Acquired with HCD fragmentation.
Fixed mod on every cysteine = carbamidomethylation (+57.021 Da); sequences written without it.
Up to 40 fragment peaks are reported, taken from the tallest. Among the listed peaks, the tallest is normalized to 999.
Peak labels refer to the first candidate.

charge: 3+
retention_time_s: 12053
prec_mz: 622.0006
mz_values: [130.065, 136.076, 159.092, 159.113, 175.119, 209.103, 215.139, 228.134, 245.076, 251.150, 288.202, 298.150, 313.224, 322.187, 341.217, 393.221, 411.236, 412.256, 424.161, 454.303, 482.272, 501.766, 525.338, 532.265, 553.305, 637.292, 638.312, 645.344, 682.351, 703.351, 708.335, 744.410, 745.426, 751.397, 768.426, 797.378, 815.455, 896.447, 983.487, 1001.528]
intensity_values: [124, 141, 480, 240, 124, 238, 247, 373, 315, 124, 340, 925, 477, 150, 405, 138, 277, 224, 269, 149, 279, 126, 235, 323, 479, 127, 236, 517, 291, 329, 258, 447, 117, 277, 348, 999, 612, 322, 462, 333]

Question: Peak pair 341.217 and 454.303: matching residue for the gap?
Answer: A residue mass of 113.084, that of leucine or isoleucine (L/I), matches the observed gap of 113.086.

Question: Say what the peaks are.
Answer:
- 298.150: y3 +HAA
- 411.236: y4 +L
- 482.272: y5 +A
- 553.305: y6 +A
- 682.351: y7 +E
- 797.378: y8 +D
- 896.447: y9 +V
- 983.487: y10 +S
- 228.134: b3 +IGG
- 341.217: b4 +I
- 454.303: b5 +L
- 525.338: b6 +A
- 768.426: b8 +NE
- 393.221: y4-H2O
- 751.397: b8-NH3
- 313.224: a4
- 209.103: internal HA
- 245.076: internal DE
- 251.150: internal LH
- 322.187: internal ALH
- 412.256: internal ILAN

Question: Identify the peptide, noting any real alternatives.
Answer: IGGILANELSVDEAALHAA (prob. 99%)

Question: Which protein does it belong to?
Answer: Ras GTPase-activating-like protein IQGAP1 (IQGAP1, P46940), residues 202 to 220 (not unique: other genes encoding it, 1).

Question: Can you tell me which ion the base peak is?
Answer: The peak at m/z 797.378 belongs to y8, i.e. the last 8 residues (DEAALHAA), charge 1+.